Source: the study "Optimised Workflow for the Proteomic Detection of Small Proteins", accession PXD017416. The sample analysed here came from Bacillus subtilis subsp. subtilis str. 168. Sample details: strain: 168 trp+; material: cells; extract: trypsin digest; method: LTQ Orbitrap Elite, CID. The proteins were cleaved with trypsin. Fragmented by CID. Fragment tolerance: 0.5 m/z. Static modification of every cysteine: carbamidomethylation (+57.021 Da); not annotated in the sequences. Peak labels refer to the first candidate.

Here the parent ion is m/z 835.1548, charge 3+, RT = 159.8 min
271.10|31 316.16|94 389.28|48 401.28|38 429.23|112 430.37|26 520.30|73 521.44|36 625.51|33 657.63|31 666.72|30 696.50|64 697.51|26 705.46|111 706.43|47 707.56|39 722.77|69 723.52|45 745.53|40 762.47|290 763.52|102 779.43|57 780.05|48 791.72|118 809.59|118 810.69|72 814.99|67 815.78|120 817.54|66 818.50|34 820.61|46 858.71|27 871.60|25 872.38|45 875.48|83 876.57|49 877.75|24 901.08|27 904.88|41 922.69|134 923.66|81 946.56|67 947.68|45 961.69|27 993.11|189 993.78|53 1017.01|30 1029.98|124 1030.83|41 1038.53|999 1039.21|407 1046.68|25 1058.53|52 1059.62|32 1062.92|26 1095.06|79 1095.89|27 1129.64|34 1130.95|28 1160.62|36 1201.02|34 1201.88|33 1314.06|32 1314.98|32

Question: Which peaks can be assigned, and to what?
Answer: 389.28 y3, 520.30 y4, 705.46 y6, 762.47 y7, 875.48 y8, 946.56 y9, 791.72 y16 2+, 1038.53 y21 2+, 316.16 b3, 429.23 b4, 625.51 b6, 696.50 b7, 809.59 b8, 922.69 b9, 871.60 b18 2+, 430.37 b4 isotope, 697.51 b7 isotope, 706.43 y6 isotope, 763.52 y7 isotope, 810.69 b8 isotope, 876.57 y8 isotope, 923.66 b9 isotope, 947.68 y9 isotope

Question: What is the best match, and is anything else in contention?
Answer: ALMLPVAILPAAGILLAIGNAMQNK
ID confidence: confident, 99%
Also possible: -